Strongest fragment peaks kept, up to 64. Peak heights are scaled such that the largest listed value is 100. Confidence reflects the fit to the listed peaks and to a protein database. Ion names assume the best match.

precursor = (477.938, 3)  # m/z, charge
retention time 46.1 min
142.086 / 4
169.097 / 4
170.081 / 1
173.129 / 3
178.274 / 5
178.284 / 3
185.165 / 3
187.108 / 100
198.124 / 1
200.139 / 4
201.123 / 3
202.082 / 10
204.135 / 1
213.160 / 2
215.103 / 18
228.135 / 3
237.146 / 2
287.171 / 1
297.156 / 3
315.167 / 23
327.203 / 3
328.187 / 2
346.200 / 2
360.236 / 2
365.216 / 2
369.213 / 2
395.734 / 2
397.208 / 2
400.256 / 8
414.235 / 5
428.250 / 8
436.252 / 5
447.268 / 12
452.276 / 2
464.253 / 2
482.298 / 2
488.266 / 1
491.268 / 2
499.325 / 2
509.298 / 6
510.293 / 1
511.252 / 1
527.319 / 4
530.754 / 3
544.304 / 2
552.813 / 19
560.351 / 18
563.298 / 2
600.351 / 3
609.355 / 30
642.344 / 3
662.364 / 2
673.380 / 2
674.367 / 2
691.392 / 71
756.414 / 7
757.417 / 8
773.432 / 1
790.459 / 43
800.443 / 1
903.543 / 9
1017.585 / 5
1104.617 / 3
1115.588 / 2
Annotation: y2 204.14 | y3 360.24 | y4 447.27 | y5 560.35 | y6 691.39 | y6 2+ 346.20 | y7 790.46 | y7 2+ 395.73 | y8 903.54 | y8 2+ 452.28 | y9 1017.59 | y9 2+ 509.30 | y10 1104.62 | y10 2+ 552.81 | y11 2+ 609.36 | b2 215.10 | b3 328.19 | b6 642.34 | y6-H2O 673.38 | y6-NH3 674.37 | y7-NH3 773.43 | y10-NH3 2+ 544.30 | y11-H2O 2+ 600.35 | b4-H2O 397.21 | b5-H2O 511.25 | a2 187.11 | internal-LS-CO 173.13 | internal-VL-CO 185.17 | internal-NL-CO 200.14 | internal-LS 201.12 | internal-SN 202.08 | internal-VL 213.16 | internal-NL 228.14 | internal-LSN-H2O 297.16 | internal-LSN 315.17 | internal-NLV 327.20 | internal-VLSN 414.24 | internal-LSNL 428.25 | internal-MISR 488.27
Matches:
1. DVLSNLVMISRGK: almost certain
Chemical formula: C61H110N18O19S | Calculated mass: 1430.7915 Da | Source protein: Breast cancer type 2 susceptibility protein (BRCA2, P51587) | Neutral mass: 1430.792 Da | Residues whose order the peaks leave open: D1-V2, G12-K13

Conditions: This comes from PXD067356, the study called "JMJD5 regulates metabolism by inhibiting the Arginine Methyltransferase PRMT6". The study covers Homo sapiens and Mus musculus. Recorded for this sample: genotype: JMJD5 wild type. Digestion: trypsin. The mass spectrometer used was Orbitrap Fusion Lumos, with HCD as the fragmentation method.